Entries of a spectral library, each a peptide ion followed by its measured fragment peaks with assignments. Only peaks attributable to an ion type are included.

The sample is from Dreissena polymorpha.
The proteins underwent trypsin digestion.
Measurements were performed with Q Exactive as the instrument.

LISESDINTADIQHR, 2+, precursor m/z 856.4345
#1 175.119:0.43 y1+
#2 199.180:0.71 a2+
#3 201.123:0.12 int IS
#4 217.082:0.32 int SE
#5 227.175:0.31 b2+
#6 296.196:0.07 b3-H2O+
#7 312.177:0.13 y2+
#8 419.142:0.27 int SESD
#9 440.238:0.23 y3+
#10 553.320:0.50 y4+
#11 627.299:0.06 b6-H2O+
#12 645.308:0.11 b6+
#13 668.347:0.25 y5+
#14 739.388:0.26 y6+
#15 840.433:0.40 y7+
#16 937.447:0.14 y8-NH3+
#17 954.474:1.00 y8+
#18 1067.553:0.41 y9+
#19 1182.588:0.30 y10+
#20 1251.596:0.06 y11-H2O+
#21 1269.622:0.46 y11+
#22 1398.667:0.19 y12+
#23 1467.667:0.07 y13-H2O+
#24 1468.659:0.12 y13-NH3+
#25 1485.692:0.53 y13+
Reliability: 0.99

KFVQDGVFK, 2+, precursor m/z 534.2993
#1 84.045:0.09 imm Q-NH3
#2 84.081:0.98 imm K-NH3
#3 101.071:0.08 imm Q
#4 101.108:0.08 a1+
#5 120.081:0.31 imm F
#6 129.102:1.00 y1-H2O+
#7 130.086:0.17 y1-NH3+
#8 147.113:0.28 y1+
#9 258.164:0.03 b2-H2O+
#10 259.145:0.04 b2-NH3+
#11 272.124:0.06 int DGV
#12 276.171:0.11 b2+
#13 294.181:0.23 y2+
#14 301.115:0.02 int QDG
#15 304.163:0.02 int GVF
#16 357.228:0.03 b3-H2O+
#17 375.241:0.03 b3+
#18 400.181:0.08 int VQDG
#19 450.271:0.13 y4+
#20 565.297:0.07 y5+
#21 618.324:0.03 b5+
#22 675.346:0.07 b6+
#23 676.331:0.04 y6-NH3+
#24 693.355:0.11 y6+
#25 757.392:0.03 b7-NH3+
#26 774.413:0.09 b7+
#27 792.427:0.19 y7+
#28 939.495:0.17 y8+
Reliability: 0.99

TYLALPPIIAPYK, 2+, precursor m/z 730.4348
#1 129.102:0.14 y1-H2O+
#2 130.086:0.06 y1-NH3+
#3 136.076:0.21 imm Y
#4 147.113:0.11 y1+
#5 157.133:0.04 int LA-CO
#6 169.097:0.04 int AP
#7 183.150:0.07 int LP-CO
#8 185.128:0.12 int LA
#9 211.144:0.06 int LP
#10 237.123:0.73 a2+
#11 249.160:0.06 int YL-CO
#12 265.118:0.67 b2+
#13 277.154:0.08 int YL
#14 308.197:0.16 int LPP
#15 310.175:0.04 y2+
#16 348.193:0.06 int YLA
#17 360.192:0.08 b3-H2O+
#18 378.202:0.43 b3+
#19 395.266:0.04 int LALP
#20 407.227:0.21 y3+
#21 431.228:0.13 b4-H2O+
#22 449.239:0.18 b4+
#23 449.774:0.12 y8++
#24 478.266:0.19 y4+
#25 492.318:0.46 int PPIIA
#26 591.352:0.08 y5+
#27 801.487:0.12 y7+
#28 898.539:1.00 y8+
#29 1011.621:0.11 y9+
#30 1082.660:0.11 y10+
#31 1195.749:0.04 y11+
Reliability: 0.99

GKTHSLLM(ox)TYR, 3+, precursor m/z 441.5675
#1 110.071:0.57 imm H
#2 136.076:1.00 imm Y
#3 158.092:0.08 y1-NH3+
#4 175.119:0.71 y1+
#5 186.124:0.08 b2+
#6 256.134:0.08 b5++
#7 303.672:0.07 b6-H2O++
#8 312.679:0.07 b6++
#9 321.156:0.07 y2-NH3+
#10 338.182:0.74 y2+
#11 439.230:0.54 y3+
#12 494.238:0.07 b5-NH3+
#13 511.261:0.07 b5+
#14 522.266:0.81 y4-CH4SO+
#15 586.264:0.35 y4+
#16 624.341:0.17 b6+
#17 635.355:0.34 y5-CH4SO+
#18 699.348:0.09 y5+
#19 835.472:0.21 y7-CH4SO+
Reliability: 0.98